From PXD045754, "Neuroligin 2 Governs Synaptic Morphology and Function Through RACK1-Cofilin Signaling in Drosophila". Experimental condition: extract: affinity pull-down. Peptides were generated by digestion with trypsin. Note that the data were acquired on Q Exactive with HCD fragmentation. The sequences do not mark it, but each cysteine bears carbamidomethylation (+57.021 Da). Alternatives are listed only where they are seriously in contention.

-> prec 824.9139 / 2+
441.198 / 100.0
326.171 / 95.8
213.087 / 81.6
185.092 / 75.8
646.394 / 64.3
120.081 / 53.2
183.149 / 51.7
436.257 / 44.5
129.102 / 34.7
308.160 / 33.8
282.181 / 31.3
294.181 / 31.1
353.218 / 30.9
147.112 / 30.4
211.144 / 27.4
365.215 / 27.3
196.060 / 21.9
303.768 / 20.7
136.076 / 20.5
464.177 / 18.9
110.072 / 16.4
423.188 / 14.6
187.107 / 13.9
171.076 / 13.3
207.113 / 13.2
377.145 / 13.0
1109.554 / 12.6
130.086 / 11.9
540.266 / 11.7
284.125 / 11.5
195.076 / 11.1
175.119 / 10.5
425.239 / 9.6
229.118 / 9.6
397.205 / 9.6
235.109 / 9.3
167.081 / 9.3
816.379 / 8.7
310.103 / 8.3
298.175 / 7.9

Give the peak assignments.
147.112 [y1 +K] | 294.181 [y2 +F] | 365.215 [y3 +A] | 436.257 [y4 +A] | 646.394 [y6 +PI] | 1109.554 [y10] | 213.087 [b2 +DP] | 326.171 [b3 +L] | 441.198 [b4 +D] | 540.266 [b5 +V] | 129.102 [y1-18] | 130.086 [y1-17] | 195.076 [b2-18] | 308.160 [b3-18] | 423.188 [b4-18] | 185.092 [a2] | 298.175 [a3] | 183.149 [int. PL-28] | 187.107 [int. VS] | 207.113 [int. SF-28] | 211.144 [int. PL] | 229.118 [int. LD] | 235.109 [int. SF] | 282.181 [int. PIA] | 353.218 [int. PIAA] | 377.145 [int. FND] | 397.205 [int. DPIA] | 425.239 [int. PLDV] | 464.177 [int. SFND] | 120.081 [imm. F]

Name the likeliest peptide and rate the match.
1. DPLDVSFNDPIAAFK, secure

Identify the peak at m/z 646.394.
At m/z 646.394: y6, corresponding to the last 6 residues (PIAAFK), charge 1+.

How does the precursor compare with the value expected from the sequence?
The deviation from the calculated m/z of 824.9145 is -0.7 ppm.